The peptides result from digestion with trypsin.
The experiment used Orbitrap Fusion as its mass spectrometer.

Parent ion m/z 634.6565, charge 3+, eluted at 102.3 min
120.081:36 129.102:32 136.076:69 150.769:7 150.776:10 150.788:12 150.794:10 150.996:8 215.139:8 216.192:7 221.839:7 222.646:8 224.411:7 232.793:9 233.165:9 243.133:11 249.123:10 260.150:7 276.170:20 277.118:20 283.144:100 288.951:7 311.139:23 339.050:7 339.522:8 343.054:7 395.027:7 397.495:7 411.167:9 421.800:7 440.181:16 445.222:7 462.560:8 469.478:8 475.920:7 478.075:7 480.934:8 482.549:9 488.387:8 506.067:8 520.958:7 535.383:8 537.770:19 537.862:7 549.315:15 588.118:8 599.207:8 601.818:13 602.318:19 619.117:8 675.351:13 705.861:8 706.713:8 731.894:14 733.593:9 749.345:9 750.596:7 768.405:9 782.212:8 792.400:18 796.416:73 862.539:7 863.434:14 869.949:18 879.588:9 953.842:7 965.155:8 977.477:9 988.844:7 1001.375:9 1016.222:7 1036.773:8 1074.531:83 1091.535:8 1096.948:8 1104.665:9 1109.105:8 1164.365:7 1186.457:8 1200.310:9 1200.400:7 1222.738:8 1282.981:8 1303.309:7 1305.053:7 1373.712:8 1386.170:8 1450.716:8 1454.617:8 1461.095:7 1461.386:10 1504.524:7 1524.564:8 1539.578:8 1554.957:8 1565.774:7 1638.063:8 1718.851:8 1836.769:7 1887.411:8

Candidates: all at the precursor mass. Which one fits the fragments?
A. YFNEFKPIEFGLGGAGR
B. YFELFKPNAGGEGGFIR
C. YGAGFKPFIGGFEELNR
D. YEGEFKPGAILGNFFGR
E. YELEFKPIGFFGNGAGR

Answer: B
How many b and y ions does each candidate match? 4 for A, 13 for B, 1 for C, 1 for D and 1 for E.

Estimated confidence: very strong, 99%
Peak assignments:
immonium F 120.081
immonium Y 136.076
internal EL-CO 215.139
internal EL 243.133
internal FE-CO 249.123
internal FK 276.170
internal FE 277.118
a2 283.144
b2 311.139
b3 440.181
y11²⁺ 537.770
y5 549.315
y12²⁺ 601.818
y13²⁺ 675.351
y14²⁺ 731.894
y8 792.400
y15²⁺ 796.416
y9 863.434
y16²⁺ 869.949
y10 977.477
y11 1074.531